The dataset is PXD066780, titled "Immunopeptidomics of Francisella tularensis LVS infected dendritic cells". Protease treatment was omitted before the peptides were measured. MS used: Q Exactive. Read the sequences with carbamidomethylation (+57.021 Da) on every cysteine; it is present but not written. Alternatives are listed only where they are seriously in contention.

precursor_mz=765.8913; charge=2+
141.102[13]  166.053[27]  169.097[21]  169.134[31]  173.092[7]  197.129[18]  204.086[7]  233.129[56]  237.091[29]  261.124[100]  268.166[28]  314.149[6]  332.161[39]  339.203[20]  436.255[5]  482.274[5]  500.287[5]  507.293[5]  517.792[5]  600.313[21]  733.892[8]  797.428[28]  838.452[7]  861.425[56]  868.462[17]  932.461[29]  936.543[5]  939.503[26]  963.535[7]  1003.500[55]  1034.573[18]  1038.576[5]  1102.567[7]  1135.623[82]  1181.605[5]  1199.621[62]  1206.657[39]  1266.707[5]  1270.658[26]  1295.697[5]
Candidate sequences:
1. YPAPVAAPRTNGVAM(ox) - 0.99
Calculated mass: 1529.7660 Da
Error: +1.3 ppm
Intensity explained: 93%
Bond coverage: 8 of 14
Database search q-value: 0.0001
Species: Mus musculus
Precursor neutral mass: 1529.768 Da
Order not fixed by the main ion series: Y1-P2, P8-V13
Fragment assignments: 141.10 (int. PA-CO), 166.05 (y1), 169.10 (int. PA), 169.13 (int. PV-CO), 173.09 (y2-CH4SO), 197.13 (int. PV), 233.13 (a2), 237.09 (y2), 261.12 (b2), 268.17 (int. APV), 314.15 (b3-H2O), 332.16 (b3), 339.20 (int. APVA), 436.26 (int. PAPVA), 507.29 (int. PAPVAA), 600.31 (y12++), 733.89 (parent-CH4SO++), 797.43 (y8-CH4SO), 861.43 (y8), 868.46 (y9-CH4SO), 932.46 (y9), 939.50 (y10-CH4SO), 1003.50 (y10), 1038.58 (y11-CH4SO), 1102.57 (y11), 1135.62 (y12-CH4SO), 1181.61 (y12-H2O), 1199.62 (y12), 1206.66 (y13-CH4SO), 1270.66 (y13)